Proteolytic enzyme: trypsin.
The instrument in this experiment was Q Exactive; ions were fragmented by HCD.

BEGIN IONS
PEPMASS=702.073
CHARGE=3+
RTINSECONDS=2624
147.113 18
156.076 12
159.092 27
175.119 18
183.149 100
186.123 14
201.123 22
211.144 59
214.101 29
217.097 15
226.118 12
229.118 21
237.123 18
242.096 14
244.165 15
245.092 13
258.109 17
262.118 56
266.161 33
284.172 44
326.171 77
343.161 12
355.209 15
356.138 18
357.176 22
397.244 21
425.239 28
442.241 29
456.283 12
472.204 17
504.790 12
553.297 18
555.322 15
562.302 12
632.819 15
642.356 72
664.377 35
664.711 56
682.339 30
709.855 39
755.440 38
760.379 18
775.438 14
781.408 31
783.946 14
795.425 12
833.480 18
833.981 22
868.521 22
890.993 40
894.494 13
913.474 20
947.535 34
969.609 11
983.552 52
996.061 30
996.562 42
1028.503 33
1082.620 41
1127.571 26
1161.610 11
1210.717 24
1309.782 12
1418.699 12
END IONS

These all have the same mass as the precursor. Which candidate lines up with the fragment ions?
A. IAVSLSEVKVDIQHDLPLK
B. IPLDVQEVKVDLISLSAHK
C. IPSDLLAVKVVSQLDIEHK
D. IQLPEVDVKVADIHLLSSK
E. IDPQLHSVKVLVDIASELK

Best fit: B

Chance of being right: 99%
Peak assignments: a2 183.149; int(PLD) 326.171; y6 642.356; b2 211.144; y18 3+ 13C 664.711; y9 983.552; y2 284.172; y18 2+ 13C 996.562; y10 1082.620; y16 2+ 890.993; y7 755.440; y18 3+ 664.377; y17 2+ 947.535; y2-H2O 266.161; int(PLDVQE) 682.339; y18 2+ 996.061; y4 442.241; int(PLDV) 425.239; y11 1210.717; y15 2+ 13C 833.981; y8 868.521; int(IS) 201.123; int(VQE) 357.176; int(LD) 229.118; y15 2+ 833.480; y1 147.113; int(PLDVQ) 553.297; int(QE) 258.109; int(DVQE) 472.204; y5 555.322; y3 355.209; b14 2+ 775.438; y14 2+ 783.946; b8 894.494; int(EVKV) 456.283; int(DVQ) 343.161; b7 795.425; y12 1309.782